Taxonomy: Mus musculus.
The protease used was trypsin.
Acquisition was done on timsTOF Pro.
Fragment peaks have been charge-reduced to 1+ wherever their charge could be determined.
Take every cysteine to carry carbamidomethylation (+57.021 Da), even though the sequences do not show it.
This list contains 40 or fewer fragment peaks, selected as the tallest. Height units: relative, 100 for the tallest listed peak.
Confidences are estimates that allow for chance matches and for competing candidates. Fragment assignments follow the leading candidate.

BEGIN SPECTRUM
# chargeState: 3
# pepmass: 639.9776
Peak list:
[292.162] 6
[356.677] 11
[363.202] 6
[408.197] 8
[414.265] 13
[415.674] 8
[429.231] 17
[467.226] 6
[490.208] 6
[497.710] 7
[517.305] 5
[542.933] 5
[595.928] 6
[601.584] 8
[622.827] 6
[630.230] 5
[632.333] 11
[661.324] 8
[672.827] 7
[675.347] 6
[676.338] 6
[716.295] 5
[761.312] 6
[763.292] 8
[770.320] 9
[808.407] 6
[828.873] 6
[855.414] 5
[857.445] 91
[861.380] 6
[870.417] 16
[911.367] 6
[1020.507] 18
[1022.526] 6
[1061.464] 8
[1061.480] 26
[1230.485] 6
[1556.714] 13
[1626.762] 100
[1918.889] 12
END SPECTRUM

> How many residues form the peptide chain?
Residues: 15.

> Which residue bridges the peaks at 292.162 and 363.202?
The gap comes to 71.040. The residue that fits is alanine (A), residue mass 71.037.

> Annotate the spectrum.
517.305: y4; 632.333: y5; 857.445: y7; 429.231: y7++; 1020.507: y8; 1626.762: y13; 292.162: b2; 363.202: b3; 356.677: b6++; 1061.480: b8

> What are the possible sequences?
YKAPDHWYPQDLQTR [almost certain]

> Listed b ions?
b2, b3, b6 and b8.

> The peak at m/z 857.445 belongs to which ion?
m/z 857.445 = y7; the last 7 residues (PQDLQTR), charge 1+.